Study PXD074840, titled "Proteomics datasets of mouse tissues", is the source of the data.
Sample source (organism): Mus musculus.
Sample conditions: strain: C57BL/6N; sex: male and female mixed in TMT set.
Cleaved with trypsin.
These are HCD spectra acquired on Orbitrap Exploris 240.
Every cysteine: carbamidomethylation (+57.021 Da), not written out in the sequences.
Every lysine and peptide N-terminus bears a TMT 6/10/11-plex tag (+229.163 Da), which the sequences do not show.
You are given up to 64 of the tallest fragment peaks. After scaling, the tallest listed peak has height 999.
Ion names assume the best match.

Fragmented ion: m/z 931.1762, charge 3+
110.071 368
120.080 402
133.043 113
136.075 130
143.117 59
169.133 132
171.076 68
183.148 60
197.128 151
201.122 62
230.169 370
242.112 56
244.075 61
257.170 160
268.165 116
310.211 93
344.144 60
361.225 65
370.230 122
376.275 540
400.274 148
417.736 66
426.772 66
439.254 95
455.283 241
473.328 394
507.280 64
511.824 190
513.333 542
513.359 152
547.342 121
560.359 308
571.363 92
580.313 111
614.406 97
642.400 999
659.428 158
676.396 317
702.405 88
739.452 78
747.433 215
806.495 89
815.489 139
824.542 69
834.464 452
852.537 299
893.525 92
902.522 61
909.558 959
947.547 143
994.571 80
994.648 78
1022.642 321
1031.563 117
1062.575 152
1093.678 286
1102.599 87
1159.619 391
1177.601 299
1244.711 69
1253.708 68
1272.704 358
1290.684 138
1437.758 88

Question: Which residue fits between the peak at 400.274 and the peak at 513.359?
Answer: Observed difference: 113.085. Matching residue: leucine or isoleucine (L/I). Residue mass: 113.084.

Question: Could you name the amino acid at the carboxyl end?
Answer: Lysine [K].

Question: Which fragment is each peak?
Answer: 376.275 (y1 +K) | 513.333 (y2 +H) | 257.170 (y2^2+) | 676.396 (y3 +Y) | 747.433 (y4 +A) | 834.464 (y5 +S) | 417.736 (y5^2+) | 947.547 (y6 +I) | 1062.575 (y7 +D) | 1177.601 (y8 +D) | 1290.684 (y9 +I) | 1437.758 (y10 +F) | 400.274 (b2 +GL) | 513.359 (b3 +L) | 642.400 (b4 +E) | 739.452 (b5 +P) | 852.537 (b6 +L) | 909.558 (b7 +G) | 1022.642 (b8 +L) | 1093.678 (b9 +A) | 1253.708 (b10 +C) | 614.406 (a4) | 824.542 (a6) | 994.648 (a8) | 201.122 (internal-IS) | 268.165 (internal-PLG) | 344.144 (internal-IDD) | 110.071 (immonium H) | 120.080 (immonium F) | 133.043 (immonium C(cam)) | 136.075 (immonium Y) | 230.169 (tag ion)

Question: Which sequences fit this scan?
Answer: {"GLLEPLGLACTFIDDISAYHK": "99%"}

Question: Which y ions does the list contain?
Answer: y1, y2, y3, y4, y5, y6, y7, y8, y9 and y10.

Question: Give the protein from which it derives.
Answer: Protein-arginine deiminase type-2 (Padi2, Q08642), residues 628 to 648.